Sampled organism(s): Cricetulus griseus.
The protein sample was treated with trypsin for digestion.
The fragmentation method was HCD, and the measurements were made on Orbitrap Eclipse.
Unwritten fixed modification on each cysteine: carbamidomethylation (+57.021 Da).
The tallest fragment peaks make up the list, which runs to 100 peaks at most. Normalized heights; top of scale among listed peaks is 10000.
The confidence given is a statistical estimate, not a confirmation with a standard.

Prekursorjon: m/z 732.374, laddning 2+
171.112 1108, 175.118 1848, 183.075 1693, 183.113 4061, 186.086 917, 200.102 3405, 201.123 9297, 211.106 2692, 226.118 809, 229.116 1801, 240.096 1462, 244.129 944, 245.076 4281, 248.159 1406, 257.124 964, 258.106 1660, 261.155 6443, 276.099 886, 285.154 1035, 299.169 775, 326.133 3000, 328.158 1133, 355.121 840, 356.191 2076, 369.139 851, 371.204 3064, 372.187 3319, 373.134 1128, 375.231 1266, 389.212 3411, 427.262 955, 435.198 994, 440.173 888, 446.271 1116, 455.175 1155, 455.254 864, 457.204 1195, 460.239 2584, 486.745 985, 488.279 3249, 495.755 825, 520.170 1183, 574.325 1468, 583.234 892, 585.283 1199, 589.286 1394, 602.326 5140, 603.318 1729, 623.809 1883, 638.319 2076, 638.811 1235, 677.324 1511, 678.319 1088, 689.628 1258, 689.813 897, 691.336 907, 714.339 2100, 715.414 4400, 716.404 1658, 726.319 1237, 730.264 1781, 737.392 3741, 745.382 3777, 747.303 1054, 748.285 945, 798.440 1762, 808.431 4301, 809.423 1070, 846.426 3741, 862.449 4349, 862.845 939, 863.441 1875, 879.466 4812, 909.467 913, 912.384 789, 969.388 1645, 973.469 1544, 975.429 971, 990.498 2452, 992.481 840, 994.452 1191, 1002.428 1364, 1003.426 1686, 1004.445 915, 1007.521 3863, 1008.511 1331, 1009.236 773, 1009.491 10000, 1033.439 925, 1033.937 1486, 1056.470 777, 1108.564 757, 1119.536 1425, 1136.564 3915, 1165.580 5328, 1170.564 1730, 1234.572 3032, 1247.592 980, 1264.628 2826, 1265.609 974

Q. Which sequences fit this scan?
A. VAQGVYTGVNQAEK (near certain, 99%)

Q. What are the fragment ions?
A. 171.112 b2+, 299.169 b3+, 356.191 b4+, 427.262 a5+, 455.254 b5+, 589.286 y5+, 638.319 y12-H2O++, 638.811 y12-NH3++, 745.382 y7+, 846.426 y8+, 1009.491 y9+, 1108.564 y10+, 1165.580 y11+
Another precursor seems to contribute: EVDEQM[Oxidation]LNVQNK (2+), giving 229.116 b2+, 261.155 y2+, 389.212 y3+, 488.279 y4+, 602.326 y5+, 990.498 y8+, 1119.536 y9+, 1234.572 y10+